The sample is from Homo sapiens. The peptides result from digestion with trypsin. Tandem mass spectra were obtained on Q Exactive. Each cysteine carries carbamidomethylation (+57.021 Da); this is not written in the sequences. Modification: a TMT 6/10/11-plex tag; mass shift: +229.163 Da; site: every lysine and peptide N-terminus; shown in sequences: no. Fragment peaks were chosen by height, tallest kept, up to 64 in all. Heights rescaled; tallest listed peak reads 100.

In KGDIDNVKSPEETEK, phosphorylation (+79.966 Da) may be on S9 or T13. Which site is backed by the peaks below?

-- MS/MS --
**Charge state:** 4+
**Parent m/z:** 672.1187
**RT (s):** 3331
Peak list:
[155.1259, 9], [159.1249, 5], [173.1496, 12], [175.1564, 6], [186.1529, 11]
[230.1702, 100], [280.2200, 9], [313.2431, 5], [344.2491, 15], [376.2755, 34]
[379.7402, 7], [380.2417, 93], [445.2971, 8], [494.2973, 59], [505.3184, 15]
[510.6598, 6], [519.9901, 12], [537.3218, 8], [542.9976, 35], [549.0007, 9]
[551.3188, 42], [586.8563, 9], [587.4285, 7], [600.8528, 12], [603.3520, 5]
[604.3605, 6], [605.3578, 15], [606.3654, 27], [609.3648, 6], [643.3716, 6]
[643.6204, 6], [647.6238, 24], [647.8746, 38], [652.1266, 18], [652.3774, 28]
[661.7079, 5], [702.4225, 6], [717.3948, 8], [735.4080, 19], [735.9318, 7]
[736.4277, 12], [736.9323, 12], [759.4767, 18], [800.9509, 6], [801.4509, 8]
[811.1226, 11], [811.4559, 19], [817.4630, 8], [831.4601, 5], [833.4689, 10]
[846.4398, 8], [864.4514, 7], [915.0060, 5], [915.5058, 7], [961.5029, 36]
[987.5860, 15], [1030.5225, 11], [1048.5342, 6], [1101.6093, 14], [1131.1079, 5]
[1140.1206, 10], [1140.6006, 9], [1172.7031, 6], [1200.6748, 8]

S9 fits y3 at 606.3654, y4 at 735.4080 and y6 at 961.5029; the alternative, T13, fails to. So it is S9: KGDIDNVKS[Phospho]PEETEK.

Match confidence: 0.99
Ion assignments: cleaved tag at 230.1702 | b3²⁺ at 380.2417 | b5²⁺ at 494.2973 | b6²⁺ at 551.3188 | parent-H3PO4⁴⁺+i at 647.8746 | y6 at 961.5029 | y1 at 376.2755 | y3 at 606.3654 | parent-H3PO4⁴⁺ at 647.6238 | y4 at 735.4080 | b3 at 759.4767 | b5 at 987.5860 | y2 at 505.3184 | b7²⁺ at 600.8528 | b8³⁺ at 519.9901 | y7-H3PO4 at 1030.5225 | y4-H2O at 717.3948 | y5-H2O at 846.4398 | y10-H3PO4²⁺+i at 801.4509 | y5 at 864.4514 | y12-H3PO4²⁺+i at 915.5058 | b1 at 587.4285 | y10-H3PO4²⁺ at 800.9509 | y12-H3PO4²⁺ at 915.0060